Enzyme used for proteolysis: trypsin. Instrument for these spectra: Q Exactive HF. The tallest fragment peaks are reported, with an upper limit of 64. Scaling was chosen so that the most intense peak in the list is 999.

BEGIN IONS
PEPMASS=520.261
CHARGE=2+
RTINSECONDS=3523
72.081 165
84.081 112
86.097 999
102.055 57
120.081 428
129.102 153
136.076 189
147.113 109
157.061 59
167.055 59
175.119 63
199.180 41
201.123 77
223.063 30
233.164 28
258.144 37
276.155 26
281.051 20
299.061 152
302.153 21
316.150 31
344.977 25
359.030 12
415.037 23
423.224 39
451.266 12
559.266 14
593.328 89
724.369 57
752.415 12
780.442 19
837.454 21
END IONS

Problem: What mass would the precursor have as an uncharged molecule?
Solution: 1038.507 Da; that is (m/z − 1.00728) times 2.

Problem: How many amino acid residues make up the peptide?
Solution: Peptide length = 9 residues.

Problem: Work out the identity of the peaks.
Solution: 84.08 [K-17 immonium], 86.10 [L/I immonium], 102.06 [E immonium], 120.08 [F immonium], 129.10 [y1-18], 147.11 [y1], 258.14 [y2-18], 276.16 [y2], 302.15 [int. LMG], 316.15 [b3], 423.22 [y3], 593.33 [y5], 724.37 [y6], 837.45 [y7]

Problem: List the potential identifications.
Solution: SDLMGLFEK, very strong